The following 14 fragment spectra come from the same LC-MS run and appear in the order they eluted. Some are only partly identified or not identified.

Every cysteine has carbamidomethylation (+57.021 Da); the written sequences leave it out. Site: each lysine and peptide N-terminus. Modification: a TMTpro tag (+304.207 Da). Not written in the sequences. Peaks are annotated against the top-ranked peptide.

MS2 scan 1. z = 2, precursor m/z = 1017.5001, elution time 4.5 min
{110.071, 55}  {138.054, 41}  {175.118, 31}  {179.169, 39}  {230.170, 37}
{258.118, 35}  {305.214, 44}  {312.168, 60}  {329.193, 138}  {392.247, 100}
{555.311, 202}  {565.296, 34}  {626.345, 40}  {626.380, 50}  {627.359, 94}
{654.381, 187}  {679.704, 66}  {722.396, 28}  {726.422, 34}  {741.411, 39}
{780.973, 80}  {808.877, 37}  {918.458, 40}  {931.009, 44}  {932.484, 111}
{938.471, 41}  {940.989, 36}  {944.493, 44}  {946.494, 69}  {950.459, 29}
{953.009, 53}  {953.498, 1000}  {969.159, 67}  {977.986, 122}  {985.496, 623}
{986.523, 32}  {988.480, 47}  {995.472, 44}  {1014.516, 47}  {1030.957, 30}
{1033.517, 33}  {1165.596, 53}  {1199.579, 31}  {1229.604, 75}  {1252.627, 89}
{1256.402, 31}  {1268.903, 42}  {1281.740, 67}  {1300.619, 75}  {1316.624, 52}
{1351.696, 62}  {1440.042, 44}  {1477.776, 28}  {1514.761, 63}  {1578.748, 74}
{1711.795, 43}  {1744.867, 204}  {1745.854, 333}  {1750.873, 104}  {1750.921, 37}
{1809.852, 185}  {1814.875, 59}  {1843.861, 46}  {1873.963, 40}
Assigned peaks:
175.118  y1
305.214  cleaved tag
312.168  y3-NH3
329.193  y3
392.247  b1
555.311  b2
626.380  a3
627.359  y7
654.381  b3
726.422  y8
741.411  b4
1014.516  b7
1229.604  y13-CH4SO
1316.624  y14-CH4SO
Call: SYVSSGEM(ox)M(ox)VGGLAPGR
Match confidence: firm, 99%
Also possible: -
Protein: Glial fibrillary acidic protein (GFAP, P14136)

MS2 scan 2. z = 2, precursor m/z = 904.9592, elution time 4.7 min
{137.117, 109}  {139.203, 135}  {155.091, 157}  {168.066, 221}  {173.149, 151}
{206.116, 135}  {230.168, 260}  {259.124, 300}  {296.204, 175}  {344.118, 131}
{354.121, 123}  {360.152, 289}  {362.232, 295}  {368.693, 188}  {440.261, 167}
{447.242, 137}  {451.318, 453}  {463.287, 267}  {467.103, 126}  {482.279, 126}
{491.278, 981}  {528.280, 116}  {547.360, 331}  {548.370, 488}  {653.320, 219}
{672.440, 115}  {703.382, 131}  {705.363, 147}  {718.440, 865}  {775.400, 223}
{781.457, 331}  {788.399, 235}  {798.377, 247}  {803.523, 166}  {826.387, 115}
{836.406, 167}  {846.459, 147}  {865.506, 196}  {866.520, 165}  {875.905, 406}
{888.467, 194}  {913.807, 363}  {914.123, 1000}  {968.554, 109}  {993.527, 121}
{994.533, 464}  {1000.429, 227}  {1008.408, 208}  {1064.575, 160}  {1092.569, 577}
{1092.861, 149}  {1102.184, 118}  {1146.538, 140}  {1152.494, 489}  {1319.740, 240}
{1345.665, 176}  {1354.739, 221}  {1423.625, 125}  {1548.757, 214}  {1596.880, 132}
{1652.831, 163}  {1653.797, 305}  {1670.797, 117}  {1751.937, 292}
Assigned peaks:
451.318  y1
653.320  b3
781.457  y4
798.377  b4-H2O
993.527  y6
Call: CTSYPDGSWK
Match confidence: tentative, 55%
Also possible: -

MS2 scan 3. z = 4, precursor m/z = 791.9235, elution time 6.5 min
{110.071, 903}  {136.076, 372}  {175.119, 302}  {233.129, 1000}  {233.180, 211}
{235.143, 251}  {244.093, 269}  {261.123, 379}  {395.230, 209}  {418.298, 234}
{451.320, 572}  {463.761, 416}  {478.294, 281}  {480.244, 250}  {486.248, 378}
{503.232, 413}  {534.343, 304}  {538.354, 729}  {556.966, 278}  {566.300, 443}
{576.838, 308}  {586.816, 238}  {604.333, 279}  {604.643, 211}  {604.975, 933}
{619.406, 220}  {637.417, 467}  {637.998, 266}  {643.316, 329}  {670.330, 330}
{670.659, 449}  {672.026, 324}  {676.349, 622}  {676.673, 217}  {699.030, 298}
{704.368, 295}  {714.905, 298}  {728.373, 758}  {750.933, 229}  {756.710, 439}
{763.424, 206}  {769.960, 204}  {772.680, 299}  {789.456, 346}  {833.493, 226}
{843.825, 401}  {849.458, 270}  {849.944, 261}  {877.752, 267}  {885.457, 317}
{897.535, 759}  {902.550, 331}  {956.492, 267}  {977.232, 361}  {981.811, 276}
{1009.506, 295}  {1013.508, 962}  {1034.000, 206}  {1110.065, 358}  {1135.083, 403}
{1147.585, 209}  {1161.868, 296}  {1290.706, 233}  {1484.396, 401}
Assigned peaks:
110.071  H immonium
136.076  Y immonium
395.230  b4²⁺
418.298  b1
451.320  y1
463.761  b5²⁺
538.354  y2
566.300  b11³⁺
586.816  b7-H2O²⁺
604.643  b12³⁺
619.406  y3-H2O
637.417  y3
728.373  b9²⁺
756.710  b16³⁺
789.456  b4
897.535  y5
1013.508  b14²⁺
Call: LYHAHTYQHLQDVDIEPYVSK
Match confidence: good, 95%
Also possible: -
Protein: C-Jun-amino-terminal kinase-interacting protein 4 (SPAG9, O60271)

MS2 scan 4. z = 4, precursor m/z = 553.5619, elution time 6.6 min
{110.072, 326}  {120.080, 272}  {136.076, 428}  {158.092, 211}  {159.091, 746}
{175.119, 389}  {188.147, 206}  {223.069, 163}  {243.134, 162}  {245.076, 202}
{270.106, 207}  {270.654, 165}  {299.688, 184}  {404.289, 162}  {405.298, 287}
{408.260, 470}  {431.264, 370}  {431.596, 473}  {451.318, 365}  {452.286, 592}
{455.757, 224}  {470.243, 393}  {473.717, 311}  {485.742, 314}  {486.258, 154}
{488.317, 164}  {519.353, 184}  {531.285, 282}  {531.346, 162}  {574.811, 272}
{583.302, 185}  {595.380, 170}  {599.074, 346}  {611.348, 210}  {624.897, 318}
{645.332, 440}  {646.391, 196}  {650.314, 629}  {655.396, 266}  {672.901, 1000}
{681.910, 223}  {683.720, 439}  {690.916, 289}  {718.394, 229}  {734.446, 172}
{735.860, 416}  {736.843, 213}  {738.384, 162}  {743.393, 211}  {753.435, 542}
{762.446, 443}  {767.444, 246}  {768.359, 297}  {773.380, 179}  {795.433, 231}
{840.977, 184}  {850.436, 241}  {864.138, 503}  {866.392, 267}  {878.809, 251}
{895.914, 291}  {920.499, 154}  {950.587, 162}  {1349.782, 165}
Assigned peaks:
110.072  H immonium
158.092  y1-NH3
159.091  W immonium
175.119  y1
408.260  b8³⁺
531.285  y4
645.332  y5
646.391  b9-H2O²⁺
655.396  b9²⁺
681.910  b10-H2O²⁺
690.916  b10²⁺
840.977  b12²⁺
Call: LVLIRHGESAWNLENR
Match confidence: fair, 65%
Also possible: -

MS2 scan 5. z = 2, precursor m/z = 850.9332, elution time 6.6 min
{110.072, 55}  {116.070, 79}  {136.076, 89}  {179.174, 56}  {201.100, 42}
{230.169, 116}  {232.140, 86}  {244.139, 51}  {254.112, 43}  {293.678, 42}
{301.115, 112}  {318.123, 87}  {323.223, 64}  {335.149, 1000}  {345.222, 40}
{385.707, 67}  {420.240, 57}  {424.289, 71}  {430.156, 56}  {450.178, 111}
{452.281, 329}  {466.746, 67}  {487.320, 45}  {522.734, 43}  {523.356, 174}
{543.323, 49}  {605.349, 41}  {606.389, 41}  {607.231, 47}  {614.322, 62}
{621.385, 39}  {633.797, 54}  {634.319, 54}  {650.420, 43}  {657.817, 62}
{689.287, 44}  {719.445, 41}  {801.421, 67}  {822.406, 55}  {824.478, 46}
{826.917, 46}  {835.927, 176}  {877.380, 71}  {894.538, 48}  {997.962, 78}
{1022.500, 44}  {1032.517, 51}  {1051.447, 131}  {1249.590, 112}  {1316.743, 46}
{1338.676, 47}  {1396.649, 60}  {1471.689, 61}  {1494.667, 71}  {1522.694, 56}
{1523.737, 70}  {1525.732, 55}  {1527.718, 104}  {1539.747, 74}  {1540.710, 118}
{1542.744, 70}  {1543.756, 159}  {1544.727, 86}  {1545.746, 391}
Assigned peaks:
318.123  y2-NH3
335.149  y2
424.289  a1
430.156  internal QGED
450.178  y3
452.281  b1
523.356  a2
650.420  b3
719.445  b4-H2O
824.478  b5
877.380  y7
1051.447  y9
1249.590  y11
Call: FVVSSLQGEDCR
Match confidence: good, 90%
Also possible: -
Protein: COMM domain-containing protein 5 (COMMD5, Q9GZQ3)

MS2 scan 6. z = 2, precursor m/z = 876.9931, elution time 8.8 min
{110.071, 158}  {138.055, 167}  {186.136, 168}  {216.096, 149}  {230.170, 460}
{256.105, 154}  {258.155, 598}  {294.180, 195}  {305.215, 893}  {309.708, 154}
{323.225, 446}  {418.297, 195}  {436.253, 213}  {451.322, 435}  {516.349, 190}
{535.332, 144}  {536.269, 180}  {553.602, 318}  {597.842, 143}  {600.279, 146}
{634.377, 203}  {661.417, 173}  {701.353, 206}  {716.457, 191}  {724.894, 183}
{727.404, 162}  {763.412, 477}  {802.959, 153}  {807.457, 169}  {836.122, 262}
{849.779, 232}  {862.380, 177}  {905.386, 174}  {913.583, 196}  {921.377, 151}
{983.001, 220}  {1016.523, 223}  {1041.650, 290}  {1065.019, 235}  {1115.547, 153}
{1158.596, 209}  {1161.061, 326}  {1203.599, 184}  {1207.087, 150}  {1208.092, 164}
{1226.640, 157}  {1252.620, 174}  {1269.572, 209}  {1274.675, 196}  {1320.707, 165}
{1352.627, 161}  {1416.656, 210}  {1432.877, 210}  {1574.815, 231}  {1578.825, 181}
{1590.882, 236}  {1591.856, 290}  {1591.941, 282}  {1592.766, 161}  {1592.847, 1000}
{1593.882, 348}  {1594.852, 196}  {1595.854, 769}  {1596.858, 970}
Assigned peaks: -
Call: unknown

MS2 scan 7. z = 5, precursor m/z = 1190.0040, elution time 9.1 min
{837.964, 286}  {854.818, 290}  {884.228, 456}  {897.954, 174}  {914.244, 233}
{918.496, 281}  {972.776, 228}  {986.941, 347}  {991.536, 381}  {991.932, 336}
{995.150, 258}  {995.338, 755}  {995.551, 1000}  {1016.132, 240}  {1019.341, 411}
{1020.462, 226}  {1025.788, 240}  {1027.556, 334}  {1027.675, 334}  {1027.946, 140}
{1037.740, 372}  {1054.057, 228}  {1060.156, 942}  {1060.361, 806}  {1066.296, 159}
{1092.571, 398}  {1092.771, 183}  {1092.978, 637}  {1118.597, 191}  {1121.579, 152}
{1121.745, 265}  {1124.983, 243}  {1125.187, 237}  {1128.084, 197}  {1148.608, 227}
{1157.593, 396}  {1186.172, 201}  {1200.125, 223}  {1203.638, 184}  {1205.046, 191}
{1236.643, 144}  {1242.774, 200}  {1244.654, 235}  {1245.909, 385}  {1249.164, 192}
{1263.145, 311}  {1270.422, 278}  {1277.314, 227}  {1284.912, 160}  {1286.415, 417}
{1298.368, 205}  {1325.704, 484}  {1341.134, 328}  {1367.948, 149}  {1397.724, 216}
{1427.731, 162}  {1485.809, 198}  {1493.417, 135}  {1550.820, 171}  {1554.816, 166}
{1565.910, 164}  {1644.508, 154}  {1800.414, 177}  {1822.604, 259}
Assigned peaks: -
Call: no reliable match

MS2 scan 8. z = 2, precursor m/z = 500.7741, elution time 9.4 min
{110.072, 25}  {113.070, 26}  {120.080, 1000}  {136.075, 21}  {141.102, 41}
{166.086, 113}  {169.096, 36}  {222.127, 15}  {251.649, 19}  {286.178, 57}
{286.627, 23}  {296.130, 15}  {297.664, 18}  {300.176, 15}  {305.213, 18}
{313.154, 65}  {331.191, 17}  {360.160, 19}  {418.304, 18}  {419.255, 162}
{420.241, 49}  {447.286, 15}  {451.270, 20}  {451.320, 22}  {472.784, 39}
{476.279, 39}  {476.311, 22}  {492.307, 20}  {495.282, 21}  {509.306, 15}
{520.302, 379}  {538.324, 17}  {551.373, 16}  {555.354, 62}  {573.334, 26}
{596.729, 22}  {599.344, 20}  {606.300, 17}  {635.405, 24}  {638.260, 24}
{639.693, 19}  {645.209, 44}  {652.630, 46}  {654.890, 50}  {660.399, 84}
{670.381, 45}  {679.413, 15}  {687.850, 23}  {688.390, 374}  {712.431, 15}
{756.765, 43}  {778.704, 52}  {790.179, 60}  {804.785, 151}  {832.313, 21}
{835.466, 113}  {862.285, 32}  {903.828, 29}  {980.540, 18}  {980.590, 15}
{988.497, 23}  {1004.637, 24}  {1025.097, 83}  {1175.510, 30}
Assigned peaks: -
Call: not identified

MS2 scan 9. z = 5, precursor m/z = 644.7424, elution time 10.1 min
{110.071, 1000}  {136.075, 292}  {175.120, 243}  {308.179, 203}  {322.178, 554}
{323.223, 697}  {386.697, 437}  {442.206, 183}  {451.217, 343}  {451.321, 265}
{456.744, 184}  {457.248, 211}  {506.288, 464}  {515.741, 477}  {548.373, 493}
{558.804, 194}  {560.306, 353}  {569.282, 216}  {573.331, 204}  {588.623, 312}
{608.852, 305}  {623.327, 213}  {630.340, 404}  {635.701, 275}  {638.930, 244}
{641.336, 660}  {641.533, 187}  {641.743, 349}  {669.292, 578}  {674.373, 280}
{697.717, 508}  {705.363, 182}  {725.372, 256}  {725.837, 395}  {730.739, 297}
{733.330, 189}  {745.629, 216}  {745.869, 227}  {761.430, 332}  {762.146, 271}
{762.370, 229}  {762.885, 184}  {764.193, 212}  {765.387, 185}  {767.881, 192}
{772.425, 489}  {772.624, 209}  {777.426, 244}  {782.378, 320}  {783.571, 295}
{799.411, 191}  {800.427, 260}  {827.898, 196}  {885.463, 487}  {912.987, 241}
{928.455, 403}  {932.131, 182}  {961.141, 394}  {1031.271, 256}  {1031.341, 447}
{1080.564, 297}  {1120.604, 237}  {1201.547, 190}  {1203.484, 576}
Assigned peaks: -
Call: unidentified

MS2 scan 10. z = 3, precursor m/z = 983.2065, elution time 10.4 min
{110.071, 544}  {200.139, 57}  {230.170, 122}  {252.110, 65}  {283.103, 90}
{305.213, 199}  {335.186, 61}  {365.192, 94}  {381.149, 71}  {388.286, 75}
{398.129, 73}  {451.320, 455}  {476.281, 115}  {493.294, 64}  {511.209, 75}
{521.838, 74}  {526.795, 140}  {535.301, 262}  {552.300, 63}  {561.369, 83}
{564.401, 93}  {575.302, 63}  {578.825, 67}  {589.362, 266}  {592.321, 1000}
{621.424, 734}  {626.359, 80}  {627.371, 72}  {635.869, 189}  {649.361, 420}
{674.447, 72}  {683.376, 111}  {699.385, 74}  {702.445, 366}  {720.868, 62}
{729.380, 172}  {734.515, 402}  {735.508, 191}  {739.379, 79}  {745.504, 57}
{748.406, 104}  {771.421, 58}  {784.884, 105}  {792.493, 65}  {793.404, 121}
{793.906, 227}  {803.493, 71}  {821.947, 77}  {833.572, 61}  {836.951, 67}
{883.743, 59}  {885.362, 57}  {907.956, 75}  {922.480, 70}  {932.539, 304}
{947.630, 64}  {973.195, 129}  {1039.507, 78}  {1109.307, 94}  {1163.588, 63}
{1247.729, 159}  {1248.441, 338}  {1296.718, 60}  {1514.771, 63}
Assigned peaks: -
Call: none found

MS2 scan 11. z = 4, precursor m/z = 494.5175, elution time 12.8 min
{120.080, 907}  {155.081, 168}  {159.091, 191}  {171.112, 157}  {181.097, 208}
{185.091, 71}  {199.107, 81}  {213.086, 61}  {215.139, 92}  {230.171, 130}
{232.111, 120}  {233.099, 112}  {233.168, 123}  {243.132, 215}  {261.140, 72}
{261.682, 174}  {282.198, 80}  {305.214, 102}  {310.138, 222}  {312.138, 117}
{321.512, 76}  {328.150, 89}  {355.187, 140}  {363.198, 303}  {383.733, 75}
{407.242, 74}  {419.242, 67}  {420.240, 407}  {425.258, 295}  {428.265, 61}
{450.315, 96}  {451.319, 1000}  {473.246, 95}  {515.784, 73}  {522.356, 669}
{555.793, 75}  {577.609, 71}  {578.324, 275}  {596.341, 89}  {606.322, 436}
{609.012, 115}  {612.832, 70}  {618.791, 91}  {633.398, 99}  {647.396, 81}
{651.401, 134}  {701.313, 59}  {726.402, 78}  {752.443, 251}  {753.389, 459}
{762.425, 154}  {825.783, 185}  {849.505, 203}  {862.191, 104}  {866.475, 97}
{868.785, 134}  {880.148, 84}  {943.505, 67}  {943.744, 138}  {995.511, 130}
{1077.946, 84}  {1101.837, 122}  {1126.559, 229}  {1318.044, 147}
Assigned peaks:
120.080  F immonium
159.091  W immonium
171.112  internal PT-CO
181.097  internal PT-H2O
199.107  internal PT
215.139  internal IE-CO
243.132  internal IE
261.682  y2²⁺
305.214  cleaved tag
310.138  internal PTE-H2O
328.150  internal PTE
420.240  b1
425.258  y5²⁺
451.319  y1
522.356  y2
578.324  a2
606.322  b2
633.398  y3-H2O
651.401  y3
752.443  y4
753.389  b3
849.505  y5
866.475  b4
995.511  b5
1126.559  b6
Call: DWFIEMPTEAK
Match confidence: firm, 99%
Also possible: -
Protein: Microtubule-associated protein 2 (MAP2, P11137)

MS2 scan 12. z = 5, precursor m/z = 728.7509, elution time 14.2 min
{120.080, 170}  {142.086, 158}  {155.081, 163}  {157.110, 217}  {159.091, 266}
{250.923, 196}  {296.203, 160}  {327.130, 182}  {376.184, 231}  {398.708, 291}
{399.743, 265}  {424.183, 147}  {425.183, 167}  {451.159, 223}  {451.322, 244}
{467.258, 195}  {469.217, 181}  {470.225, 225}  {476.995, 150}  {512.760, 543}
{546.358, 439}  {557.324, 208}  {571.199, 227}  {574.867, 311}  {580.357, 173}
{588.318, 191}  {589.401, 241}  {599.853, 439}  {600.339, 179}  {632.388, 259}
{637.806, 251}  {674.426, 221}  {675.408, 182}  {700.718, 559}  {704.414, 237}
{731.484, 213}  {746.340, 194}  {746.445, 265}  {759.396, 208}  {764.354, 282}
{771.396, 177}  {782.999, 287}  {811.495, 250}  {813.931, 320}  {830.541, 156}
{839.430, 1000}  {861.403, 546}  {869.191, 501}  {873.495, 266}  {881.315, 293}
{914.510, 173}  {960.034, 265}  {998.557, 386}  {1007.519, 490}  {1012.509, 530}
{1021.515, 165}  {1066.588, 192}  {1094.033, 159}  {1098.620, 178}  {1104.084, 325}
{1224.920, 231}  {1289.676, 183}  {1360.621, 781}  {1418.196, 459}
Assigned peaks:
157.110  y1-H2O
159.091  W immonium
398.708  y7-NH3²⁺
512.760  y9²⁺
546.358  b3
588.318  y5
1289.676  b10
Call: ALGALVDNCAPGLCPDWEAWDPNQPVENAR
Match confidence: tentative, 60%
Also possible: -

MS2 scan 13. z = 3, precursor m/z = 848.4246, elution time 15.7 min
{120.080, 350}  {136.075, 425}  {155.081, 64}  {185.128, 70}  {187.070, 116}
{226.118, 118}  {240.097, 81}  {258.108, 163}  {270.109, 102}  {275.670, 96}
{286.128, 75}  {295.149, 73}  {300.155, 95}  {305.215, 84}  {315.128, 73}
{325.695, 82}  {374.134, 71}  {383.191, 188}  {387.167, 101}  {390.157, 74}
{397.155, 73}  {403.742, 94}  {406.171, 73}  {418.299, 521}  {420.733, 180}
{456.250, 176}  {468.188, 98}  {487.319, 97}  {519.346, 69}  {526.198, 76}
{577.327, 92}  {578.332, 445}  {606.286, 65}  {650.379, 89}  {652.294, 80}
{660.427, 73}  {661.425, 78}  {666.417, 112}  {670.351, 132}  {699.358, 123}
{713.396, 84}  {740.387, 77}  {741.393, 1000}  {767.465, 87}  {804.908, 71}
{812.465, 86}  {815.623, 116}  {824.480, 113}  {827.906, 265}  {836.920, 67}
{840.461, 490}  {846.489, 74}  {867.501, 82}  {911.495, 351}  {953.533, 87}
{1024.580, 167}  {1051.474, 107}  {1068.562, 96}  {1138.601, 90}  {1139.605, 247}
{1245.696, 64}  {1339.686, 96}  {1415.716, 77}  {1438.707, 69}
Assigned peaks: -
Call: none found

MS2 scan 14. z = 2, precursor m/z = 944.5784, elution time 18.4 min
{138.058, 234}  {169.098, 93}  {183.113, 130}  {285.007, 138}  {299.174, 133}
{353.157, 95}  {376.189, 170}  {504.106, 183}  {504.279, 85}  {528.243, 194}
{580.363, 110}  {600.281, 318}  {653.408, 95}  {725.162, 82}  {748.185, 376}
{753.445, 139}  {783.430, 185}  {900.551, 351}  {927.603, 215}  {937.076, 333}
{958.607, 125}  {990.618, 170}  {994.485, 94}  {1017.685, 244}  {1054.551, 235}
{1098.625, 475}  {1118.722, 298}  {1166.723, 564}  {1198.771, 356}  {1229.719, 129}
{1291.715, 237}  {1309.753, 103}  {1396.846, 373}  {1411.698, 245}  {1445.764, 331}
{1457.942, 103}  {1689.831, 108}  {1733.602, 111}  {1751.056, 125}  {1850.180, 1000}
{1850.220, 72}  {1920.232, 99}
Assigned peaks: -
Call: no confident match

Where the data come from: The biological source of the sample is Homo sapiens. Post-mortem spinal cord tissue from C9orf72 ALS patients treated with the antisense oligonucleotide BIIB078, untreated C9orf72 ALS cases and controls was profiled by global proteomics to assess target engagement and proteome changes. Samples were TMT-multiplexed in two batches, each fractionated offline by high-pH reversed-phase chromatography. The digestion used trypsin. The spectra come from Orbitrap Astral, and fragmentation was by HCD.